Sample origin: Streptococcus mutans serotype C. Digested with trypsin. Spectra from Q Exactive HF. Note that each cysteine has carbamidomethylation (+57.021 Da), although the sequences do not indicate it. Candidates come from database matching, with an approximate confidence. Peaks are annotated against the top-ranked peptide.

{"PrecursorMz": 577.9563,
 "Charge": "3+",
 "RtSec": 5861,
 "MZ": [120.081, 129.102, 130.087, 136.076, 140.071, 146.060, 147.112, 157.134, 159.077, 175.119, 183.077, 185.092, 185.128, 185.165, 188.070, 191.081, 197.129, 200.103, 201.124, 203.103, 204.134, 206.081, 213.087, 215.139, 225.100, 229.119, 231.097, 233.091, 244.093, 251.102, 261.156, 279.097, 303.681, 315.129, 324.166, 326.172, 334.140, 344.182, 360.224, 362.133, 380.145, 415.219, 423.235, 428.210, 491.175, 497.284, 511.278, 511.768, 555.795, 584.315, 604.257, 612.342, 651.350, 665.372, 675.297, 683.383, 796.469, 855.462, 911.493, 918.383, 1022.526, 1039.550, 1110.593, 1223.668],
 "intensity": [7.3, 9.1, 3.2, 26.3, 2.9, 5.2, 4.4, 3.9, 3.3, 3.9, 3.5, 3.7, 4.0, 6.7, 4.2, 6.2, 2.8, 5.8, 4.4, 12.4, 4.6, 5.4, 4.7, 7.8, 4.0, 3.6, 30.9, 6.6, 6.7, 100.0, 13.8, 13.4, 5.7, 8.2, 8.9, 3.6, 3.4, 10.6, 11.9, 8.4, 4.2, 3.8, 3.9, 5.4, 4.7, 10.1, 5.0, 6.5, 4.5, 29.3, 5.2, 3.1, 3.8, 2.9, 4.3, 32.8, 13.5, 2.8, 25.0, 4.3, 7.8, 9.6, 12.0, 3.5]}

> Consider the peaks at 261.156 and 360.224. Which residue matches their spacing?
With a residue mass of 99.068, valine (V) matches the gap of 99.068.

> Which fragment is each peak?
147.112 = y1; 204.134 = y2; 261.156 = y3; 360.224 = y4; 497.284 = y5; 584.315 = y6; 683.383 = y7; 796.469 = y8; 911.493 = y9; 1039.550 = y10; 1110.593 = y11; 555.795 = y11²⁺; 1223.668 = y12; 612.342 = y12²⁺; 279.097 = b2; 380.145 = b3; 129.102 = y1-H2O; 130.087 = y1-NH3; 665.372 = y7-H2O; 1022.526 = y10-NH3; 511.278 = y10-H2O²⁺; 511.768 = y10-NH3²⁺; 362.133 = b3-H2O; 491.175 = b4-H2O; 604.257 = b5-H2O; 675.297 = b6-H2O; 918.383 = b8-H2O; 251.102 = a2; 157.134 = internal-LA-CO; 185.128 = internal-LA; 200.103 = internal-AQ; 201.124 = internal-DI-CO; 203.103 = internal-TE-CO; 213.087 = internal-TE-H2O; 225.100 = internal-SH; 229.119 = internal-DI; 231.097 = internal-TE; 244.093 = internal-QD; 315.129 = internal-AQD; 324.166 = internal-VSH; 326.172 = internal-TEL-H2O; 344.182 = internal-TEL; 415.219 = internal-TELA; 423.235 = internal-VSHV; 428.210 = internal-LAQD; 136.076 = Y immonium

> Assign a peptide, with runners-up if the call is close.
DYTELAQDIVSHVGGK
Confidence: 0.99
Other contenders: none

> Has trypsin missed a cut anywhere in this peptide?
There are none.

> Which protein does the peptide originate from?
PTS system sucrose-specific EIIBCA component (bglP, Q9KJ80), residues 4 to 19 (not unique: other genes encoding it, 1).

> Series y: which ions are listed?
y1, y2, y3, y4, y5, y6, y7, y8, y9, y10, y11 and y12.

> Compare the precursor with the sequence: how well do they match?
Since the calculated m/z is 577.9565, the error works out to -0.3 ppm.